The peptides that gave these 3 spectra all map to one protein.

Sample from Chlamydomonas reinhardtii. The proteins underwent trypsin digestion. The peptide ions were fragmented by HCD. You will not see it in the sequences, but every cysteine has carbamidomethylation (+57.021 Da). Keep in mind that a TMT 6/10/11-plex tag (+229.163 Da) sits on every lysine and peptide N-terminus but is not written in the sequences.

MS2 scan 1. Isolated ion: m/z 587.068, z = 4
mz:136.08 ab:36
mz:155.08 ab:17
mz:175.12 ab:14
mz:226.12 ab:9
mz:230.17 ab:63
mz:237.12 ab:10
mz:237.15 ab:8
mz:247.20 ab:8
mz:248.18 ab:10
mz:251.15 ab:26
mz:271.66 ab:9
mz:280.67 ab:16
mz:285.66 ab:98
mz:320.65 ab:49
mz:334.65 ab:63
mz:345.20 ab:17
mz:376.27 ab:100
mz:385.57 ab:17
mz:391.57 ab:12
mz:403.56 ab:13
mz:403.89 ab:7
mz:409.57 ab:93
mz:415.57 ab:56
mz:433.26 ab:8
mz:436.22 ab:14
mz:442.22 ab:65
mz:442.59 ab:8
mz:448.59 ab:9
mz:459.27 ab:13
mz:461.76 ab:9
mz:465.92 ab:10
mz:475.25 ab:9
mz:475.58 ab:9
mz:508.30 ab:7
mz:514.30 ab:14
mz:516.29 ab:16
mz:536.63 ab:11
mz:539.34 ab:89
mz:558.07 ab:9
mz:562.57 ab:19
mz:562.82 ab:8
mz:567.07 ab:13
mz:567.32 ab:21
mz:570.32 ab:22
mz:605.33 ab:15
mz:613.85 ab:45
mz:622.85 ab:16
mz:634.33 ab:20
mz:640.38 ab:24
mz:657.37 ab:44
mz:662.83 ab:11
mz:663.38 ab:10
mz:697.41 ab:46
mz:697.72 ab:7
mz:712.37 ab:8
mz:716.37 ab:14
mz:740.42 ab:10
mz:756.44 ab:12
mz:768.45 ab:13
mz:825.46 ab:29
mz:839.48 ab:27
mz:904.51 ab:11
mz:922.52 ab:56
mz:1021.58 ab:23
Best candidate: DRS[+79.9663]PSKDVPGAGTYK (99%)
Annotated peaks: 376.27: y1, 285.66: b3-H3PO4(2+), 539.34: y2, 442.22: b7(3+), 230.17: whole tag, 334.65: b3(2+), 922.52: y7, 697.41: y4, 613.85: b7-H3PO4(2+), 657.37: internal PSKD, 136.08: imm(Y), 825.46: y6, 839.48: y12(2+), 251.15: b2(2+), 640.38: y3, 1021.58: y8, 570.32: b3-H3PO4, 562.57: p-H3PO4(4+), 155.08: internal PG, 345.20: b1, 768.45: y5, 756.44: internal PSKDV, 662.83: b7(2+), 904.51: y7-H2O, 663.38: b8-H3PO4(2+), 740.42: b10-H3PO4(2+), 226.12: internal PGA, 461.76: y7(2+), 475.58: b8(3+) 13C, 475.25: b8(3+), 562.82: p-H3PO4(4+) 13C, 712.37: b8(2+)

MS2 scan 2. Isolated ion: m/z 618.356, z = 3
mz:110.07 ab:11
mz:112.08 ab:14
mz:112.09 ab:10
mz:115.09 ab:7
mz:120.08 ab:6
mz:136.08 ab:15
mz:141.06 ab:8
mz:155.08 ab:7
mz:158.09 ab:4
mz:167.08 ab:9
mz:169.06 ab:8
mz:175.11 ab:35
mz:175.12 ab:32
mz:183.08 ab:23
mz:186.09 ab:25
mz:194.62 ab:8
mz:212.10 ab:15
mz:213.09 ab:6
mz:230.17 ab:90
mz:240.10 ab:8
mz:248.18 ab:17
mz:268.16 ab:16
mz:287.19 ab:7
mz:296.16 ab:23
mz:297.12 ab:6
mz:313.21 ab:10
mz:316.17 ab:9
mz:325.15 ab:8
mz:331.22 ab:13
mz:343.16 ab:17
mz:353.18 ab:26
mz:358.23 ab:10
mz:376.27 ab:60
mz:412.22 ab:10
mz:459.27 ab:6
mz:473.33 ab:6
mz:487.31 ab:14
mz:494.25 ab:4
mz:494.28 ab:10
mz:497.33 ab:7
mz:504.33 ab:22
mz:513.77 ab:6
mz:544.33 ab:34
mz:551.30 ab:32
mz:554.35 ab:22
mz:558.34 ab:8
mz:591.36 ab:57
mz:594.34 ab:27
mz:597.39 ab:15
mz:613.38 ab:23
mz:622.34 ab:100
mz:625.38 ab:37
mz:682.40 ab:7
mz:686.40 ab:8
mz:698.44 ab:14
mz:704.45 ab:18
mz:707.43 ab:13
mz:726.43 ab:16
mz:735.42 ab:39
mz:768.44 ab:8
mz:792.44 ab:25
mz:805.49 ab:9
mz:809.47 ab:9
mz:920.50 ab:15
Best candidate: TYGAIGQQTLSQK (99%)
Annotated peaks: 622.34: b4, 230.17: whole tag, 376.27: y1, 591.36: y3, 735.42: b5, 551.30: b3, 594.34: a4, 792.44: b6, 504.33: y2, 704.45: y4, 136.08: imm(Y), 920.50: b7, 487.31: y2-NH3, 331.22: b1, 707.43: a5, 494.28: b2, 805.49: y5

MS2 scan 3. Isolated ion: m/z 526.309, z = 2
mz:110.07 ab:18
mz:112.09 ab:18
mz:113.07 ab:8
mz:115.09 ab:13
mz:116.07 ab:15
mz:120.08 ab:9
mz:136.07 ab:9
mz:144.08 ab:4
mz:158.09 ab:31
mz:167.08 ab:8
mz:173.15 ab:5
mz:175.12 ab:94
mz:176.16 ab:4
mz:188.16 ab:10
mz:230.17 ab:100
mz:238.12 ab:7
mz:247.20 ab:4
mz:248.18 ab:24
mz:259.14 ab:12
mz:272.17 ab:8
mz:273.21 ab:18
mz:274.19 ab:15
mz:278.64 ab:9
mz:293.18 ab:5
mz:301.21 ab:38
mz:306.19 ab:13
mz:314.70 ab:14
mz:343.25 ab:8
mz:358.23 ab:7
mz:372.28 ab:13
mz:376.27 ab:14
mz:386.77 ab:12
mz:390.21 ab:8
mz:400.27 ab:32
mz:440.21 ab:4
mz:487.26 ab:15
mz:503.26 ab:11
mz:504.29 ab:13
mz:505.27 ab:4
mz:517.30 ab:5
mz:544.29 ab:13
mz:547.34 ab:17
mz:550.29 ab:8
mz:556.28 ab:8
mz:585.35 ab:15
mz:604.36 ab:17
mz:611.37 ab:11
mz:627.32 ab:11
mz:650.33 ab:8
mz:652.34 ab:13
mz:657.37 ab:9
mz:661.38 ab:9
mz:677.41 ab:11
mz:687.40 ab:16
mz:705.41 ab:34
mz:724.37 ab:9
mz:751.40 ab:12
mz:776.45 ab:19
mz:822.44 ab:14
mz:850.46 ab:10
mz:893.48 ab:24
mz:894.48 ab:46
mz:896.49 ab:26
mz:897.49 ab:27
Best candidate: AVFGTATR (99%)
Annotated peaks: 230.17: whole tag, 175.12: y1, 301.21: b1, 705.41: b5, 400.27: b2, 158.09: y1-NH3, 776.45: b6, 273.21: a1, 112.09: imm(R-NH3), 547.34: b3, 604.36: b4, 687.40: b5-H2O, 487.26: y5-H2O, 652.34: y6, 372.28: a2, 259.14: y2-NH3, 751.40: y7, 677.41: a5, 120.08: imm(F), 517.30: p-H2O(2+), 505.27: y5

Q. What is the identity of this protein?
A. Uncharacterized protein (CHLRE_06g261900v5, A8HXB8).

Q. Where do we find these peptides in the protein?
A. AVFGTATR (123-130), DRSPSKDVPGAGTYK (187-201), TYGAIGQQTLSQK (202-214).

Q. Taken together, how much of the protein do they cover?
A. 36/297 residues (12%).